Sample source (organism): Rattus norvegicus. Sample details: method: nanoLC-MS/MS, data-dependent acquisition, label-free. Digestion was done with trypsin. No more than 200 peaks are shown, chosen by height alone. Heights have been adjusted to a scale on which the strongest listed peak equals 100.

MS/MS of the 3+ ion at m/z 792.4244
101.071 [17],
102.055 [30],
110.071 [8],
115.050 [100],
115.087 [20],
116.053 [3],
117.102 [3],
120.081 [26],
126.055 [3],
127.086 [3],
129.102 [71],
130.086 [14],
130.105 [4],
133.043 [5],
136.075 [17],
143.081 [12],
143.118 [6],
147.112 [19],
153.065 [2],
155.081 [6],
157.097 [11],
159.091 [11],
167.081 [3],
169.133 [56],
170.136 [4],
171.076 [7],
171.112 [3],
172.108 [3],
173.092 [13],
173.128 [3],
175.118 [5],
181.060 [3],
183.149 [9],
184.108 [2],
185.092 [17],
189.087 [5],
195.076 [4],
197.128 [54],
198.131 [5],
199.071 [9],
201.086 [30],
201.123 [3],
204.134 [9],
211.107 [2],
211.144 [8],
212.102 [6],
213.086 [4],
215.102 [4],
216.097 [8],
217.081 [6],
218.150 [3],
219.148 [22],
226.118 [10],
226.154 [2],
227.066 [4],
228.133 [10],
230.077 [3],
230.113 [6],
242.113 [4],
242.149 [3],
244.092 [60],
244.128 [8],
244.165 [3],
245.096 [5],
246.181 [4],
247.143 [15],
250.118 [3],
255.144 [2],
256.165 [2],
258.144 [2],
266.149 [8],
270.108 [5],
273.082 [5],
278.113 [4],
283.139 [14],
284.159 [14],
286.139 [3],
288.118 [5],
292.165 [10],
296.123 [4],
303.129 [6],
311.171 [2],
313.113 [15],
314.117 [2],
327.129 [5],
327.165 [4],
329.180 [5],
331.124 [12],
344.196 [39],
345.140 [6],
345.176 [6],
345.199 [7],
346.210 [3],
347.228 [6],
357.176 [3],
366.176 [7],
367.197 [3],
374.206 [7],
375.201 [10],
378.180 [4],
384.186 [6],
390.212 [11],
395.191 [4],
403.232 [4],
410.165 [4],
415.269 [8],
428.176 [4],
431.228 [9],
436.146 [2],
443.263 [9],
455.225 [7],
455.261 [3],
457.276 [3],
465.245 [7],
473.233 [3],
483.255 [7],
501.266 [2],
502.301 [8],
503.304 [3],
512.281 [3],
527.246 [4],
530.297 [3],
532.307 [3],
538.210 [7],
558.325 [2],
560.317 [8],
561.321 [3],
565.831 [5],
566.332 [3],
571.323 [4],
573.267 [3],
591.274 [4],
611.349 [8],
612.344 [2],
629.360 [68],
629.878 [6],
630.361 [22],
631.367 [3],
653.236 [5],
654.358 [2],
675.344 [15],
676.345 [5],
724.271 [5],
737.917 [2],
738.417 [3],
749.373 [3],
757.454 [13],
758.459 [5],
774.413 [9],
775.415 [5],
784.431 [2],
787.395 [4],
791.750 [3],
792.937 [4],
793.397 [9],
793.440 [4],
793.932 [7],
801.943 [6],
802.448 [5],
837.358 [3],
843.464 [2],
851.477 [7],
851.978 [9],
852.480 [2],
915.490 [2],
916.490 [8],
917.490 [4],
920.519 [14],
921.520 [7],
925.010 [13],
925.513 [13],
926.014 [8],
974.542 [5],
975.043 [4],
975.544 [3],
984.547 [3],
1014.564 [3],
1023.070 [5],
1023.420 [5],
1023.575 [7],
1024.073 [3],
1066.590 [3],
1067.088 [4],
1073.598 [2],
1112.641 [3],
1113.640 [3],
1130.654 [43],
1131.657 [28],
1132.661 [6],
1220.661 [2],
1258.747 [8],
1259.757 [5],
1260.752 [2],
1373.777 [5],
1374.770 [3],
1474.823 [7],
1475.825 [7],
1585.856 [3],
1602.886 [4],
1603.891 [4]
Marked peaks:
147.112  y1
246.181  y2
347.228  y3
532.307  y5
629.360  y6
757.454  y7
920.519  y8
1130.654  y10
565.831  y10++
1258.747  y11
629.878  y11++
1373.777  y12
1474.823  y13
737.917  y13++
1602.886  y14
801.943  y14++
851.477  y15++
925.010  y16++
974.542  y17++
1023.070  y18++
1066.590  y19++
115.050  b1
244.092  b2
331.124  b3
428.176  b4
527.246  b5
129.102  y1-H2O
130.086  y1-NH3
457.276  y4-H2O
258.144  y5-NH3++
611.349  y6-H2O
1112.641  y10-H2O
1585.856  y14-NH3
916.490  y16-NH3++
1014.564  y18-NH3++
313.113  b3-H2O
410.165  b4-H2O
216.097  a2
303.129  a3
266.149  int. SPV-H2O
283.139  int. PGQ
284.159  int. SPV
311.171  int. VQT-H2O
327.129  int. QTD-H2O
327.165  int. TDK-H2O
329.180  int. VQT
344.196  int. PVF
345.140  int. QTD
345.176  int. TDK
346.210  int. VFV
374.206  int. PIY
375.201  int. FVQ
384.186  int. PGQT
431.228  int. SPVF
443.263  int. PVFV
473.233  int. QTDK
483.255  int. PGQTV
502.301  int. KPIY
571.323  int. PVFVQ
101.071  immonium Q
102.055  immonium E
120.081  immonium F
136.075  immonium Y
116.053  b1 M+1
130.105  y1-H2O M+1
245.096  b2 M+1
314.117  b3-H2O M+1
345.199  int. PVF M+1
503.304  int. KPIY M+1
566.332  y10++ M+1
630.361  y6 M+1
631.367  y6 M+2
738.417  y13++ M+1
758.459  y7 M+1
802.448  y14++ M+1
851.978  y15++ M+1
852.480  y15++ M+2
921.520  y8 M+1
925.513  y16++ M+1
926.014  y16++ M+2
975.043  y17++ M+1
975.544  y17++ M+2
1023.575  y18++ M+1
1024.073  y18++ M+2
1067.088  y19++ M+1
1113.640  y10-H2O M+1
1131.657  y10 M+1
1132.661  y10 M+2
1259.757  y11 M+1
1260.752  y11 M+2
1374.770  y12 M+1
1475.825  y13 M+1
1603.891  y14 M+1
Ranked matches: {"(carb)-AESPVFVQTDKPIYKPGQTVK": "80%"}
Observed mass: 2374.251 Da